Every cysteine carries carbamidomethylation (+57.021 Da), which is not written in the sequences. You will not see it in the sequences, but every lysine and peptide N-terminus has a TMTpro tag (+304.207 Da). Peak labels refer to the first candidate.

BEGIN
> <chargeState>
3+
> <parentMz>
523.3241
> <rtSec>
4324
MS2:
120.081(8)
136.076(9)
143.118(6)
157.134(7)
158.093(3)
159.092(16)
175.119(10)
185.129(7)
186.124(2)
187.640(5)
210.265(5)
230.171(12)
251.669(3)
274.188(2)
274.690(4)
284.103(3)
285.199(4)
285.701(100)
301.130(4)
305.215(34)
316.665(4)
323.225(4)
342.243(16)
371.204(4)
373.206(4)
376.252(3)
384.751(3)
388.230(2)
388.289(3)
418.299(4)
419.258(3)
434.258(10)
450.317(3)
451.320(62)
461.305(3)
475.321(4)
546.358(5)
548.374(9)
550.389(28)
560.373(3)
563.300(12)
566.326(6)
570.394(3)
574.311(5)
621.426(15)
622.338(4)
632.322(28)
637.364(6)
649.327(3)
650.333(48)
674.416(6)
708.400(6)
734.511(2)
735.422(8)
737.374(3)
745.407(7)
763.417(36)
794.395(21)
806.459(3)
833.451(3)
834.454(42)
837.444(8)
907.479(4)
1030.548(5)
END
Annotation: 451.320 is y1 +K | 550.389 is y2 +V | 621.426 is y3 +A | 734.511 is y4 +L | 434.258 is b1 +E | 563.300 is b2 +E | 650.333 is b3 +S | 763.417 is b4 +L | 834.454 is b5 +A | 632.322 is b3-H2O | 745.407 is b4-H2O | 622.338 is a3 | 735.422 is a4 | 806.459 is a5 | 157.134 is int. LA-CO | 185.129 is int. LA | 305.215 is tag ion
What it could be:
  EESLALAVK (0.99)
Modifications: only the fixed ones; Calculated monoisotopic mass: 1566.9478 Da; Intensity explained: 50%; Bond coverage: 8 of 8; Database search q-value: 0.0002; Neutral mass: 1566.950 Da; Order taken from the database: none

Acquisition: Source organism: Rattus norvegicus. Conditions of this sample: strain: Wistar (RjHan:WI), male; material: liver; fraction: 1. The protease used was trypsin. How were the spectra acquired? On Q Exactive HF, using HCD.